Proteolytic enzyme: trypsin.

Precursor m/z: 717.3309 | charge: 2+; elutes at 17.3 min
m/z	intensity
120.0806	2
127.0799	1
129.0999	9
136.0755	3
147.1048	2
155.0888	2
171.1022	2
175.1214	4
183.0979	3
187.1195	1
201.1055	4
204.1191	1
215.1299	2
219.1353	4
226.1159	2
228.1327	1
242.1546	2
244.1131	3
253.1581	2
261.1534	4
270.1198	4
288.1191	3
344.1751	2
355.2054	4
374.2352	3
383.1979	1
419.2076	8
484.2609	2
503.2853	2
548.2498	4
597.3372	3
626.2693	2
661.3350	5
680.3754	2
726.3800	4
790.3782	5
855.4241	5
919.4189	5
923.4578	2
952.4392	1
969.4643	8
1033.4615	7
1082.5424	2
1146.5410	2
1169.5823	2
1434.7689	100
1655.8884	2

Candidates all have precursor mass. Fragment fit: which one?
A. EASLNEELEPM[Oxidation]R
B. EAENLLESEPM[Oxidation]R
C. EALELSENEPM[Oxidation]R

Result: A, EASLNEELEPM[Oxidation]R. Matched b and y ions by option: 9 for A, 3 for B and 3 for C.

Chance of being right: 99%
What each peak is: 175.12 [y1] | 419.21 [y3] | 548.25 [y4] | 661.34 [y5] | 790.38 [y6] | 919.42 [y7] | 1033.46 [y8] | 1146.54 [y9] | 288.12 [b3] | 597.34 [y5-CH4SO] | 726.38 [y6-CH4SO] | 855.42 [y7-CH4SO] | 969.46 [y8-CH4SO] | 1082.54 [y9-CH4SO] | 1169.58 [y10-CH4SO]